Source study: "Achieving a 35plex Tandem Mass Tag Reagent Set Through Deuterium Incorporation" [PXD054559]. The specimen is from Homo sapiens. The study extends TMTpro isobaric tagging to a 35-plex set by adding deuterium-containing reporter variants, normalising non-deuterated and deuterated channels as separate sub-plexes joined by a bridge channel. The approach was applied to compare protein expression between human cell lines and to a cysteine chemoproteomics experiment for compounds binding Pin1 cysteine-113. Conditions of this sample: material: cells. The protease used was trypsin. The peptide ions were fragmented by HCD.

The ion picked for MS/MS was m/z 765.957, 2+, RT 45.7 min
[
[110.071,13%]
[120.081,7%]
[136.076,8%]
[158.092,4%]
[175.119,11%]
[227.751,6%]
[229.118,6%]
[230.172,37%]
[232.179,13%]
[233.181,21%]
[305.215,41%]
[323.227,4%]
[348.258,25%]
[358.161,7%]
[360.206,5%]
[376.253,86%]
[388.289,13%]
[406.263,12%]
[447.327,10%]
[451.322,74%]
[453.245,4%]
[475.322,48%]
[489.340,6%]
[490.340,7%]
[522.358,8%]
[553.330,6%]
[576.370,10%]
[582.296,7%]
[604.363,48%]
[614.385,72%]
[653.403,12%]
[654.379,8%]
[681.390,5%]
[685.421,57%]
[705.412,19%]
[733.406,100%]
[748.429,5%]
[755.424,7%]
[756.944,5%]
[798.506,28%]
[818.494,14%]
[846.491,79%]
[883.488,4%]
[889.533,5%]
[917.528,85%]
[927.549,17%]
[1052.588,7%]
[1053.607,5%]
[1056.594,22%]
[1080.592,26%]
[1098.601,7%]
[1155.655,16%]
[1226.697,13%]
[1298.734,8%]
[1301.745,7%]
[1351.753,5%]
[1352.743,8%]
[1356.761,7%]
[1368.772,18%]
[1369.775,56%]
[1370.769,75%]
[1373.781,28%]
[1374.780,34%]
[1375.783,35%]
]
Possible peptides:
- [+304.2071]-AVEELAYK[+304.2071] (firm)
Modified residues: a TMTpro tag on the N-terminus and a TMTpro tag on K8; Matched intensity: 63%; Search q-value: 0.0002; Protein match: BUD13 homolog (BUD13, Q9BRD0); Protein's organism: Homo sapiens; Precursor neutral mass: 1529.899 Da
Assigned peaks: 451.322 (y1 +K[+304.2071]) | 614.385 (y2 +Y) | 685.421 (y3 +A) | 798.506 (y4 +L) | 927.549 (y5 +E) | 1056.594 (y6 +E) | 1155.655 (y7 +V) | 376.253 (b1 +[+304.2071]-A) | 475.322 (b2 +V) | 604.363 (b3 +E) | 733.406 (b4 +E) | 846.491 (b5 +L) | 917.528 (b6 +A) | 1080.592 (b7 +Y) | 348.258 (a1) | 447.327 (a2) | 576.370 (a3) | 705.412 (a4) | 818.494 (a5) | 889.533 (a6) | 756.944 (p-H2O^2) | 229.118 (internal VE) | 358.161 (internal VEE) | 136.076 (immonium Y) | 305.215 (cleaved tag)